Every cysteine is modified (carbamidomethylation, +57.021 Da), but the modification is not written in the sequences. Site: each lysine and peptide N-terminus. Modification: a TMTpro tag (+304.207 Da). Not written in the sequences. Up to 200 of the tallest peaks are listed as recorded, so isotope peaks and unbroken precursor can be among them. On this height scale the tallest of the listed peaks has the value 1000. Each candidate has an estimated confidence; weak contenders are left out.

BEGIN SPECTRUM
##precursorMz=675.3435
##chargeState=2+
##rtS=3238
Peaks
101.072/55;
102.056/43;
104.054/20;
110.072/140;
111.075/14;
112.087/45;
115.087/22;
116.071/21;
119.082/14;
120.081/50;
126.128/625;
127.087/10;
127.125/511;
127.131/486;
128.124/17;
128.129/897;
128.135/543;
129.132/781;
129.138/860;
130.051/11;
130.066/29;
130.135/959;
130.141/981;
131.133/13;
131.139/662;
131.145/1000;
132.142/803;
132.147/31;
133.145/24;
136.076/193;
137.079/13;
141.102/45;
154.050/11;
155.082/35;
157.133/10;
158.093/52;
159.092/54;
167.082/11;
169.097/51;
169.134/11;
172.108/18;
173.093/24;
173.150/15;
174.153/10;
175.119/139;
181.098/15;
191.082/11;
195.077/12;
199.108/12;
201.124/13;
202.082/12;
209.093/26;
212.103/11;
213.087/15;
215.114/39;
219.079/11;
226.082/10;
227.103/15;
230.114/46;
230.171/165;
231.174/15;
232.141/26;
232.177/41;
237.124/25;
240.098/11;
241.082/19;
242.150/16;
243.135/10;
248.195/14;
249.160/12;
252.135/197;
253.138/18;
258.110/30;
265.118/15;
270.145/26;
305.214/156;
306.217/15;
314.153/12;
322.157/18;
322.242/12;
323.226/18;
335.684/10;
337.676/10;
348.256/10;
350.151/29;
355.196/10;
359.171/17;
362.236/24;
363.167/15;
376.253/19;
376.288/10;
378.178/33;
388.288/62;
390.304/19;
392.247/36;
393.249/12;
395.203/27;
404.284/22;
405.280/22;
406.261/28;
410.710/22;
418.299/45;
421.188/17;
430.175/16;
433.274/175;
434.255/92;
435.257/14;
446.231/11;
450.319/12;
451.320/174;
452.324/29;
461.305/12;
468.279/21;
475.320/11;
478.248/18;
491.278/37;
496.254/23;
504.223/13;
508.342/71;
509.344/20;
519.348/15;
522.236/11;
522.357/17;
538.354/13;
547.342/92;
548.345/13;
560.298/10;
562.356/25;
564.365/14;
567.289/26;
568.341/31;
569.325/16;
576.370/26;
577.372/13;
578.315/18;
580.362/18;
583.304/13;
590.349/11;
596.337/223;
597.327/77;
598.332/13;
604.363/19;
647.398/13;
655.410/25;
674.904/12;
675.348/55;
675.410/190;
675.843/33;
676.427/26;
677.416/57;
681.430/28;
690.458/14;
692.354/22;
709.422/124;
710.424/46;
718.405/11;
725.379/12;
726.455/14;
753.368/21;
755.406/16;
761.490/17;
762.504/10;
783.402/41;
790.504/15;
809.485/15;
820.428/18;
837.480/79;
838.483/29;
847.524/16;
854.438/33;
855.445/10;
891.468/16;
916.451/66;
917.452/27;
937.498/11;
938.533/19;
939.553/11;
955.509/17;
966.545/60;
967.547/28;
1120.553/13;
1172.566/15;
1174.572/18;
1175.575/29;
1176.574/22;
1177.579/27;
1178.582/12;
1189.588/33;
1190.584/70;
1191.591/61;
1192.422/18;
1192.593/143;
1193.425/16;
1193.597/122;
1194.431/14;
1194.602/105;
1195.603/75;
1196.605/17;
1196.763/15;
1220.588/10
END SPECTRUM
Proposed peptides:
#1 EYWATYGR [0.99]
Formula: C57[13C]7H89N13[15N]2O17
Calculated monoisotopic mass: 1348.6736 Da
Mass error: -0.9 ppm
Explained intensity: 69%
Observed mass: 1348.672 Da
Stretches of unproven order: none
Peak assignments:
* 175.119 = y(1)+
* 232.141 = y(2)+
* 395.203 = y(3)+
* 496.254 = y(4)+
* 567.289 = y(5)+
* 753.368 = y(6)+
* 434.255 = b(1)+
* 597.327 = b(2)+
* 783.402 = b(3)+
* 854.438 = b(4)+
* 1175.575 = b(7)+
* 158.093 = y(1)-NH3+
* 215.114 = y(2)-NH3+
* 378.178 = y(3)-NH3+
* 478.248 = y(4)-H2O+
* 406.261 = a(1)+
* 569.325 = a(2)+
* 755.406 = a(3)+
* 675.348 = prec++
* 359.171 = int(WAT)
* 421.188 = int(YWA)
* 522.236 = int(YWAT)
* 102.056 = imm E
* 112.087 = imm R-NH3
* 136.076 = imm Y
* 159.092 = imm W
* 305.214 = tag ion
* 126.128 = reporter ion
* 127.125 = reporter ion
* 127.131 = reporter ion
* 128.124 = reporter ion
* 128.129 = reporter ion
* 128.135 = reporter ion
* 129.132 = reporter ion
* 129.138 = reporter ion
* 130.135 = reporter ion
* 130.141 = reporter ion
* 131.133 = reporter ion
* 131.139 = reporter ion
* 131.145 = reporter ion
* 132.142 = reporter ion
* 132.147 = reporter ion
* 133.145 = reporter ion
* 137.079 = imm Y isotope
* 306.217 = tag ion isotope
* 435.257 = b(1)+ isotope
* 598.332 = b(2)+ isotope
* 855.445 = b(4)+ isotope
* 1176.574 = b(7)+ isotope
* 1177.579 = b(7)+ 2nd isotope
* 1178.582 = b(7)+ 3rd isotope

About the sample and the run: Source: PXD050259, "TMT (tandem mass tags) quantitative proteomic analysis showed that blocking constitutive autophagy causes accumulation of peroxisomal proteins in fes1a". Source species: Arabidopsis thaliana. The sample was digested using trypsin. These are HCD spectra acquired on Q Exactive HF.